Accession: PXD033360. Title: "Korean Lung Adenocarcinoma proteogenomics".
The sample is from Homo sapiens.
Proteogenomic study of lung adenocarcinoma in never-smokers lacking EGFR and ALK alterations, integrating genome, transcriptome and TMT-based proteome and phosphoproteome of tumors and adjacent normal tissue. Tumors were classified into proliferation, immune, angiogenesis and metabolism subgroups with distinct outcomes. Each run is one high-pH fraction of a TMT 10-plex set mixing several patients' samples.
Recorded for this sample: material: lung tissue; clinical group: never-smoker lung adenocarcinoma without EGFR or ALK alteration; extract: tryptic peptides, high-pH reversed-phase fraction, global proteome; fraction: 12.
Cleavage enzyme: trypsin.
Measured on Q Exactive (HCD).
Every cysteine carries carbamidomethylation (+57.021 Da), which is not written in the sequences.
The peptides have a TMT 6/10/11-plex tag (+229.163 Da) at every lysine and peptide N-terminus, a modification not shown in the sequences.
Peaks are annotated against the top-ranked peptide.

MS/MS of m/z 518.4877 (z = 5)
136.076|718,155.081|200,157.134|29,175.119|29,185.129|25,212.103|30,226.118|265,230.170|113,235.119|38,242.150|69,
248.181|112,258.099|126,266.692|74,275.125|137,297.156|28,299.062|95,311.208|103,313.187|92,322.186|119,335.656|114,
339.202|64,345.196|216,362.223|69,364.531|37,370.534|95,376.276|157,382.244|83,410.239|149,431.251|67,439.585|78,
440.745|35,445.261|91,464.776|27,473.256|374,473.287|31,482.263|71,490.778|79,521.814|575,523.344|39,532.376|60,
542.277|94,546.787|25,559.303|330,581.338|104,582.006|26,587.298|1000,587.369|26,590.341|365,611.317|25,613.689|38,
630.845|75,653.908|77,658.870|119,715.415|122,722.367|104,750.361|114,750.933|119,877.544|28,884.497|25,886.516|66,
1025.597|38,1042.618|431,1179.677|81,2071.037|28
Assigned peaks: 175.119 -> y1, 532.376 -> y2, 266.692 -> y2++, 473.287 -> y6++, 1042.618 -> y7, 521.814 -> y7++, 1179.677 -> y8, 590.341 -> y8++, 658.870 -> y9++, 439.585 -> y9+++, 715.415 -> y10++, 750.933 -> y11++, 581.338 -> y14+++, 613.689 -> y15+++, 345.196 -> b1, 473.256 -> b2, 587.298 -> b3, 750.361 -> b4, 464.776 -> y6-NH3++, 1025.597 -> y7-NH3, 445.261 -> a2, 559.303 -> a3, 722.367 -> a4, 155.081 -> PG internal, 157.134 -> AI-CO internal, 185.129 -> AI internal, 212.103 -> PN internal, 226.118 -> PGA internal, 235.119 -> HP internal, 242.150 -> GAI internal, 275.125 -> HH internal, 313.187 -> GAIA internal, 322.186 -> AIH internal, 339.202 -> PGAI internal, 410.239 -> PGAIA internal, 136.076 -> imm Y, 230.170 -> cleaved tag
Peptide call: DQNYPGAIAIHHPNVAEKR (very strong)
Mods: only the fixed ones | Molecular formula: C109[13C]8H184N32[15N]2O32 | Monoisotopic mass: 2587.4025 Da | Precursor mass error: -0.1 ppm | Share of listed intensity explained: 78% | Bonds covered: 13 of 18 | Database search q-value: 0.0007 | Protein match: Protease 1 (P15636) | Stretches of unproven order: G6-I8, N14-E17